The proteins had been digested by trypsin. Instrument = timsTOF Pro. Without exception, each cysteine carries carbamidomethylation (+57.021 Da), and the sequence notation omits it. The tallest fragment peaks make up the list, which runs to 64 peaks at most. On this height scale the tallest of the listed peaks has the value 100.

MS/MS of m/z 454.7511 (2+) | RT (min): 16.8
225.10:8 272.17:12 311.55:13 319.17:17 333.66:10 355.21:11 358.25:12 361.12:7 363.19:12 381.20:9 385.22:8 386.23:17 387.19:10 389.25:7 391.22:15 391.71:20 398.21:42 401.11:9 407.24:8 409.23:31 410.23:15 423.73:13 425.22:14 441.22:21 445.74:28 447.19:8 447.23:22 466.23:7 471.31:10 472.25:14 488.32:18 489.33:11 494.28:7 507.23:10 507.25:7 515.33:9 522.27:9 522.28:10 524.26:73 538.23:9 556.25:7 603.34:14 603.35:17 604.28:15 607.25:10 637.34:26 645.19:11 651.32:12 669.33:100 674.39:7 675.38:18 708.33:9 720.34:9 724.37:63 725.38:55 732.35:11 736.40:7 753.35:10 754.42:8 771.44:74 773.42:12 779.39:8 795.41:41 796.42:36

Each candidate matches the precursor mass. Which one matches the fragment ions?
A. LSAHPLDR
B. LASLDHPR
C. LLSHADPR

LASLDHPR (B). Series b and y, matched ions: 3 for A, 8 for B and 5 for C.

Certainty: confident
Matched peaks: y2 (272.17) | b6(2+) (319.17) | internal ASLD (387.19) | y3-H2O (391.22) | y7(2+) (398.21) | y3 (409.23) | precursor-H2O(2+) (445.74) | y4-NH3 (507.23) | y4 (524.26) | b6 (637.34) | y6 (724.37) | y7 (795.41)